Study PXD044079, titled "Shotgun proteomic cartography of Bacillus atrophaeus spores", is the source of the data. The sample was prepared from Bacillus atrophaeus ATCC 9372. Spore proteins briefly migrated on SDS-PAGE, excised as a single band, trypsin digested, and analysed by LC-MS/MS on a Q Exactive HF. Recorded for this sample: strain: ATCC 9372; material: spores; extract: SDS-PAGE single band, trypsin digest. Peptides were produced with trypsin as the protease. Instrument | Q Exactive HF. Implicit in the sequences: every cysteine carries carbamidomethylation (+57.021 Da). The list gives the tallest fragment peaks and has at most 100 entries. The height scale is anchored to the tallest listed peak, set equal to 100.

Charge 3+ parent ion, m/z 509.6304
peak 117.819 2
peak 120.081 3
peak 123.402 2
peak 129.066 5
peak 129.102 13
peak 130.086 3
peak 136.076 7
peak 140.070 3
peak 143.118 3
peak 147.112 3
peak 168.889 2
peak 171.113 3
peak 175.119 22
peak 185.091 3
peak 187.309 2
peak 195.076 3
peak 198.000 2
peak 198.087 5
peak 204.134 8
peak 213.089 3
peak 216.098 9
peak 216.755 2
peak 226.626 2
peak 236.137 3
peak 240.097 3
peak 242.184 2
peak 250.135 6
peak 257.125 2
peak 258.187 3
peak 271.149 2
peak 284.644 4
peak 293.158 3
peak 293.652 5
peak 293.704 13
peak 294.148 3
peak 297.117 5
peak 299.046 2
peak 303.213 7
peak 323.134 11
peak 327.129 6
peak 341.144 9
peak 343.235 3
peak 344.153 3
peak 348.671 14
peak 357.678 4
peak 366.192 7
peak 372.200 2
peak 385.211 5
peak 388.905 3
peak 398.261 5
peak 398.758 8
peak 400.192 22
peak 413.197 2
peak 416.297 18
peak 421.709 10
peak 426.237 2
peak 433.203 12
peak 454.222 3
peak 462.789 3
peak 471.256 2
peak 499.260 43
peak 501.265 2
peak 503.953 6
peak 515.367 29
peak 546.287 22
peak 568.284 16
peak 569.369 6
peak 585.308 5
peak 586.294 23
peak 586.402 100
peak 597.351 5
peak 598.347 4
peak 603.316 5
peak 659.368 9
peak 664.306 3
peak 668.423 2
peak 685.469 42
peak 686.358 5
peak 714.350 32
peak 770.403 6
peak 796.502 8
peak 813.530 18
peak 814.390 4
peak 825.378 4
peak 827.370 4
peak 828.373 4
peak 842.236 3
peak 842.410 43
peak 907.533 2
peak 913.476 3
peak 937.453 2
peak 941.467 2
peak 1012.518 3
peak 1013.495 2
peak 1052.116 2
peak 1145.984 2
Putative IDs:
1. RNEVSQQVAVLKR (confident)
Modified residues: none
Elemental formula: C64H115N23O20
Precursor error: +0.3 ppm
Share of listed intensity explained: 70%
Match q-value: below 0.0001
Protein match: Serine--tRNA ligase (serS, A0ABM5M3A6)
Species: Bacillus atrophaeus
Measured neutral mass: 1525.869 Da
Order taken from the database: R1-N2
Assignments:
143.118 internal VA-CO
171.113 internal VA
175.119 y1
198.087 internal SQ-H2O
216.098 internal SQ
242.184 internal LK
250.135 b4++
257.125 internal QQ
258.187 y4++
271.149 b2
284.644 b5-H2O++
293.652 b5++
293.704 y5++
303.213 y2
343.235 y6++
344.153 internal SQQ
348.671 b6-H2O++
357.678 b6++
372.200 a3
398.758 y7-NH3++
400.192 b3
413.197 b7-NH3++
416.297 y3
421.709 b7++
462.789 y8-NH3++
499.260 b4
503.953 precursor-NH3+++
515.367 y4
568.284 b5-H2O
569.369 y5-NH3
586.294 b5
586.402 y5
685.469 y6
686.358 a6
714.350 b6
796.502 y7-NH3
813.530 y7
825.378 b7-NH3
842.410 b7
913.476 a8
941.467 b8
1012.518 b9